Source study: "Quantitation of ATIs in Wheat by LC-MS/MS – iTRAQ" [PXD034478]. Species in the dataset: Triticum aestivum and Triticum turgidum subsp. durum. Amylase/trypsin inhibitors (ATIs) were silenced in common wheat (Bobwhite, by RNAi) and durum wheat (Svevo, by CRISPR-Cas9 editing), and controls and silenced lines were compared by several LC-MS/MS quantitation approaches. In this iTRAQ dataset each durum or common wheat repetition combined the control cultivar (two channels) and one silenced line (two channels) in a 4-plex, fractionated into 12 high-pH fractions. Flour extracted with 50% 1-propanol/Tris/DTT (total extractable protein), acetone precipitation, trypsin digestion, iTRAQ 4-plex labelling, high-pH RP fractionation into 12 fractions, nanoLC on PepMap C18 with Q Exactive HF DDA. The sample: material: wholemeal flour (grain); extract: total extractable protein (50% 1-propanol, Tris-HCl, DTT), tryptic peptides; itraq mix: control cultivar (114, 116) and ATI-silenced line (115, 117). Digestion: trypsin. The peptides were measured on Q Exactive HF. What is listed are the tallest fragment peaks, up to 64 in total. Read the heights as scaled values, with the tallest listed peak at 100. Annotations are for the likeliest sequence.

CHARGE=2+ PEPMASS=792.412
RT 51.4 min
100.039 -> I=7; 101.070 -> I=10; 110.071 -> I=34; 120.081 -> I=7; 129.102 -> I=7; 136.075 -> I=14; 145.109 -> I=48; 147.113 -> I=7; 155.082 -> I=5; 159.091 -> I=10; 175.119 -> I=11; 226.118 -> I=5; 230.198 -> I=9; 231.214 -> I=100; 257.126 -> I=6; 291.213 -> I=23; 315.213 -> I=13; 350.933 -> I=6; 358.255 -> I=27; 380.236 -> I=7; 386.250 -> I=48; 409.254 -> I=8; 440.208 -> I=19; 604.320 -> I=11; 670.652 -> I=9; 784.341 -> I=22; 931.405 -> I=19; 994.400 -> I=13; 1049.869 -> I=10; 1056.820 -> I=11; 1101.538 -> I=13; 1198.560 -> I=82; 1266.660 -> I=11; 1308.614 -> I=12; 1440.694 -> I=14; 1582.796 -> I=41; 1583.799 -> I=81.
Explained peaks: immonium Q = 101.070, immonium F = 120.081, tag ion = 145.109, internal GAP = 226.118, a1 = 230.198, y1 = 291.213, b2 = 315.213, a3 = 358.255, b3 = 386.250, y2 = 440.208, y5 = 784.341, y6 = 931.405, y9 = 1198.560, y11-H2O = 1308.614, parent = 1583.799
Best match: [iTRAQ4plex]-IGAPGIFSQEC[Methylthio]K[iTRAQ4plex] (99%)
Chemical formula: C64[13C]6H114N16[15N]2O19S2
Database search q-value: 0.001
Neutral mass: 1582.809 Da
Order not shown by the fragments: I1-G2, P4-I6, S8-E10